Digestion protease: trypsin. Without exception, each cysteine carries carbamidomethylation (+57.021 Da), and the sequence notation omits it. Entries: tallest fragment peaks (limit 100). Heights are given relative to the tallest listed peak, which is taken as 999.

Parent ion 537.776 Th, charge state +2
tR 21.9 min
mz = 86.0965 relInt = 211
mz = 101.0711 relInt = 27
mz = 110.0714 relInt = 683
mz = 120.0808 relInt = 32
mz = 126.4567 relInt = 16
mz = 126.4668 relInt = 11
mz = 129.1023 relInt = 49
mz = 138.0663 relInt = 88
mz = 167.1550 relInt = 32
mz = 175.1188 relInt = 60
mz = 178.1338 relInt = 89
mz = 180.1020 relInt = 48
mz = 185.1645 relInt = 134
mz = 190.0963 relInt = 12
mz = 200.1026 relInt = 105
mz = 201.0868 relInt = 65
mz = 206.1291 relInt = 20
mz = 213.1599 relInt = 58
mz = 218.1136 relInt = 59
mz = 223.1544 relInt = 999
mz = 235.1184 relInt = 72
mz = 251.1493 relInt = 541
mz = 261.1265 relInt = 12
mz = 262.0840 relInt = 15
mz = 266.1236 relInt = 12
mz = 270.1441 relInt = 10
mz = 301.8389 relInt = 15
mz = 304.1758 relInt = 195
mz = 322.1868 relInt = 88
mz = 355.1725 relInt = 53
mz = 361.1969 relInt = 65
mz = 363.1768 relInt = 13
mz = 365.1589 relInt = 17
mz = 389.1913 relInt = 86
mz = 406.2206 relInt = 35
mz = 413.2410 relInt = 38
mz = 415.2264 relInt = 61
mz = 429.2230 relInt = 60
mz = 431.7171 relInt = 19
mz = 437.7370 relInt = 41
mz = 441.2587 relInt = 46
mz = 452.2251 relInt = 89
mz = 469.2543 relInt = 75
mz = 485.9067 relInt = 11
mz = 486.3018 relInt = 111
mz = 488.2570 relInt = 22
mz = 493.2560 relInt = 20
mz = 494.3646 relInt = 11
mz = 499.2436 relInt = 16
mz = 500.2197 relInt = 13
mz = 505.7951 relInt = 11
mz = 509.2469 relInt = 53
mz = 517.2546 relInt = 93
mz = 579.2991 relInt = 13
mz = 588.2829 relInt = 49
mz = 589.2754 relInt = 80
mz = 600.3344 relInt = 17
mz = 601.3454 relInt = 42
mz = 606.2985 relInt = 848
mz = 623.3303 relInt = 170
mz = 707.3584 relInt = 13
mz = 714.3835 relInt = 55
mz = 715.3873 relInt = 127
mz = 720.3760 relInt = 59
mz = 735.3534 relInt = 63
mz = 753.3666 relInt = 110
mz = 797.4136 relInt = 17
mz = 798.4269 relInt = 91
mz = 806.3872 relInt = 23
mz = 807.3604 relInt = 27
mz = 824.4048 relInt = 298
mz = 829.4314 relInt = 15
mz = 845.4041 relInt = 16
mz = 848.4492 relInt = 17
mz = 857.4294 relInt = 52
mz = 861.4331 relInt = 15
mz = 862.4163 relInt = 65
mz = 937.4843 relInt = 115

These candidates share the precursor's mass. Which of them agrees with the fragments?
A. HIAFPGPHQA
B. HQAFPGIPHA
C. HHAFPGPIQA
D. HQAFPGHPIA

A, which is HIAFPGPHQA. b and y ion matches: 16 for A, 5 for B, 6 for C and 4 for D.

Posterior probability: 0.99
Fragment annotation: immonium L/I at 86.0965; immonium Q at 101.0711; immonium H at 110.0714; immonium F at 120.0808; y2-H2O at 200.1026; y2-NH3 at 201.0868; y2 at 218.1136; a2 at 223.1544; internal PH at 235.1184; b2 at 251.1493; internal HQ at 266.1236; b3-H2O at 304.1758; b3 at 322.1868; y3 at 355.1725; internal PHQ at 363.1768; internal PGPH at 389.1913; b8++ at 429.2230; a4 at 441.2587; y4 at 452.2251; b4 at 469.2543; b9++ at 493.2560; y5 at 509.2469; internal PGPHQ at 517.2546; y6-NH3 at 589.2754; y6 at 606.2985; b6 at 623.3303; b7 at 720.3760; y7 at 753.3666; y8 at 824.4048; b8 at 857.4294; y9 at 937.4843